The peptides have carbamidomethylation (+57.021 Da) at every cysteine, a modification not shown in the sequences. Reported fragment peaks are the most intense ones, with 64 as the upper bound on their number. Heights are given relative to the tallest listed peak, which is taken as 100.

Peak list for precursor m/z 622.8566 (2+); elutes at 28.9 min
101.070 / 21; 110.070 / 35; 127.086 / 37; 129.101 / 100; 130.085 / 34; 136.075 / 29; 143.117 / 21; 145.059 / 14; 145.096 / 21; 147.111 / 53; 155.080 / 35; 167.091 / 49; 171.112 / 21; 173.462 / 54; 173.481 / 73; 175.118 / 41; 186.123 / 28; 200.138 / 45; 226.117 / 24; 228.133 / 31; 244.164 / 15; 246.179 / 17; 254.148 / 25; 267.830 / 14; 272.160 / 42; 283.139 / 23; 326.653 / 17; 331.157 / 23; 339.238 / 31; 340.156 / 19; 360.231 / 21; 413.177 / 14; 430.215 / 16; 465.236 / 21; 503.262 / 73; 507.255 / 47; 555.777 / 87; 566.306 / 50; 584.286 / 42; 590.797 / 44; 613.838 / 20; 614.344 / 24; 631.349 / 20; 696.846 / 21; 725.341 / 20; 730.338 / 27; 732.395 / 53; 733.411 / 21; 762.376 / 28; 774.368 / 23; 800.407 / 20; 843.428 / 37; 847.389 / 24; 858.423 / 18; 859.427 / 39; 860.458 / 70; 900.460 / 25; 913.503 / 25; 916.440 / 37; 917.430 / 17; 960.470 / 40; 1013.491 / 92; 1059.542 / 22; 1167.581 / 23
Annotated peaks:
ion	m/z
y1-H2O	129.101
y4	503.262
y7	860.458
y6	732.395
y1	147.111
y10(2+)	566.306
b3	272.160
y7-NH3	843.428
y1-NH3	130.085
b3-H2O	254.148
b6	614.344
a2	143.117
b2	171.112
Q immonium	101.070
y5	631.349
precursor-H2O(2+)	613.838
y2	246.179
a3	244.164
Proposed peptides:
* LGTIQTKPCVK 99%
Chemical formula: C54H97N15O16S; Monoisotopic mass: 1243.6958 Da; Cleavages seen: 9 of 10; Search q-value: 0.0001; From protein: Properdin (H4Q32_007345, A0ABQ8MFP8); Organism: Labeo rohita

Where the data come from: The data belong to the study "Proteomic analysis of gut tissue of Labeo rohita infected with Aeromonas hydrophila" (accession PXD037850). The sample is from Labeo rohita. Recorded for this sample: material: intestine tissue; treatment: vehicle (PBS injection); time: 48 hours post infection. Protease for the digest: trypsin. Mass spectrometer Orbitrap Fusion, fragmentation HCD.